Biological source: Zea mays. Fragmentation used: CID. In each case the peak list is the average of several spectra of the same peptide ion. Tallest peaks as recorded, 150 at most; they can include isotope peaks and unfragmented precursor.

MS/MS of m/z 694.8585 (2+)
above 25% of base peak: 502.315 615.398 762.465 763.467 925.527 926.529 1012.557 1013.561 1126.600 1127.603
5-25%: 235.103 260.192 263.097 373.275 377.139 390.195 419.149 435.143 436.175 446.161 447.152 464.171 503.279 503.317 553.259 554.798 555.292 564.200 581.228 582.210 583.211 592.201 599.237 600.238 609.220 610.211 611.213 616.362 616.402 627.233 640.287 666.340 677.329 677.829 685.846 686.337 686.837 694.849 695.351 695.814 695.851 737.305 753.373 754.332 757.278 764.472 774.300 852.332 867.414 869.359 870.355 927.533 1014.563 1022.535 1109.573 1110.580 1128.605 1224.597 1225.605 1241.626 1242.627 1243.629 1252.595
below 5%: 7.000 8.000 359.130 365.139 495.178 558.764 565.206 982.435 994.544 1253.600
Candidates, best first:
  FDNSYFLELLK (confidence 99%)
Residues the ladder does not order: L10-K11
Identified fragments: 762.465: y6, 925.527: y7, 763.467: y6 13C, 1012.557: y8, 615.398: y5, 1126.600: y9, 926.529: y7 13C, 502.315: y4, 1013.561: y8 13C, 1127.603: y9 13C, 1241.626: y10, 616.402: y5 13C, 373.275: y3, 377.139: b3, 464.171: b4, 686.337: precursor-NH3++, 1242.627: y10 13C, 263.097: b2, 446.161: b4-H2O, 764.472: y6 13C2, 927.533: y7 13C2, 235.103: a2, 686.837: precursor-NH3++ 13C, 260.192: y2, 694.849: precursor++, 610.211: b5-NH3, 599.237: a5, 1014.563: y8 13C2, 695.351: precursor++ 13C, 627.233: b5, 390.195: int. FLE, 609.220: b5-H2O, 1128.605: y9 13C2, 503.279: int. FLEL, 1109.573: y9-NH3, 685.846: precursor-H2O++, 555.292: y9-NH3++, 503.317: y4 13C, 757.278: b6-NH3, 1110.580: y9-NH3 13C, 1243.629: y10 13C2, 554.798: y9-H2O++, 553.259: int. YFLE, 611.213: b5-NH3 13C, 695.851: precursor++ 13C2, 774.300: b6, 436.175: a4, 600.238: a5 13C, 365.139: int. NSY, 994.544: y8-H2O, 359.130: b3-H2O